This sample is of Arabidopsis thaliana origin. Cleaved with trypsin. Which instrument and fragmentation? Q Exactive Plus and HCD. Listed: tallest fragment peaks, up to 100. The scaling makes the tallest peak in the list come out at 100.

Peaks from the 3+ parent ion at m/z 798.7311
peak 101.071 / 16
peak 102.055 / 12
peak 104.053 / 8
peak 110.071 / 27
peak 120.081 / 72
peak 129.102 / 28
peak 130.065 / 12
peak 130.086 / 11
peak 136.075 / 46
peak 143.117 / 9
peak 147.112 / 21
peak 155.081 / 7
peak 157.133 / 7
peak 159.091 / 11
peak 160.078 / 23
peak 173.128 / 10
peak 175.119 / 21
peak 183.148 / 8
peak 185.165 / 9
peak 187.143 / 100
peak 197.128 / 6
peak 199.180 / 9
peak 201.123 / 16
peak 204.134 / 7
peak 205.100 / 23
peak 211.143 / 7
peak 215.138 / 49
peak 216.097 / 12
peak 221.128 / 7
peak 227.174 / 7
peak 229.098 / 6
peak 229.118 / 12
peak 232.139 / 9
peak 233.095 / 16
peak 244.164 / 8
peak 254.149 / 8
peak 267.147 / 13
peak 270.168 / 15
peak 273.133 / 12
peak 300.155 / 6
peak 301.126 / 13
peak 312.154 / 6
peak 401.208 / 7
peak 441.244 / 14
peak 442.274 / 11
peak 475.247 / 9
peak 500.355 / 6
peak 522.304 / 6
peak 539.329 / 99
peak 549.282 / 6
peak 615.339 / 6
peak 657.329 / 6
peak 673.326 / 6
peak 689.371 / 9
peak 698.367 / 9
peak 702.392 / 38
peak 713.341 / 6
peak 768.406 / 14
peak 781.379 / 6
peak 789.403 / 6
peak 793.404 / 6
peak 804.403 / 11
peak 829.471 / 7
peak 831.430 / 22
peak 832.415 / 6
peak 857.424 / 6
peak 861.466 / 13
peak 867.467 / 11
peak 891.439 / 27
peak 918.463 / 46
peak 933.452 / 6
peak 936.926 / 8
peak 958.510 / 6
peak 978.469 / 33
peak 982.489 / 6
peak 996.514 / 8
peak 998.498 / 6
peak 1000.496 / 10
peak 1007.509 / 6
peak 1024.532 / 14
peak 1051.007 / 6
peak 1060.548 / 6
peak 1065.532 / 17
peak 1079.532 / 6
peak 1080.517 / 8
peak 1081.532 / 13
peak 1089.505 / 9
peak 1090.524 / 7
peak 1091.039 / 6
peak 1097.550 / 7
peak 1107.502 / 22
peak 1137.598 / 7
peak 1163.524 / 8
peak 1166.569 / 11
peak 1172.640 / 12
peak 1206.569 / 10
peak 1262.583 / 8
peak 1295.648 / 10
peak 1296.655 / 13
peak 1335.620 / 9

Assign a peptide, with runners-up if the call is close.
MTPTK[+114.0429]PMVVETFSEYPPLGR (confidence 99%)

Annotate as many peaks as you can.
- y1, 175.119
- y2, 232.139
- y4, 442.274
- y5, 539.329
- y5++, 270.168
- y6, 702.392
- y7, 831.430
- y8, 918.463
- y9, 1065.532
- y10, 1166.569
- y16++, 982.489
- y18++, 1081.532
- b2, 233.095
- b5, 673.326
- b8, 1000.496
- y5-NH3, 522.304
- y14-NH3++, 804.403
- a2, 205.100
- TPT internal, 300.155
- PTK[+114.0429] internal, 441.244
- PMVVET internal, 657.329
- PTK[+114.0429]PMV internal, 768.406
- immonium E, 102.055
- immonium M, 104.053
- immonium F, 120.081
- immonium Y, 136.075

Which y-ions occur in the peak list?
y1, y2, y4, y5, y6, y7, y8, y9, y10, y16 and y18.

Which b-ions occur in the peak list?
b2, b5 and b8.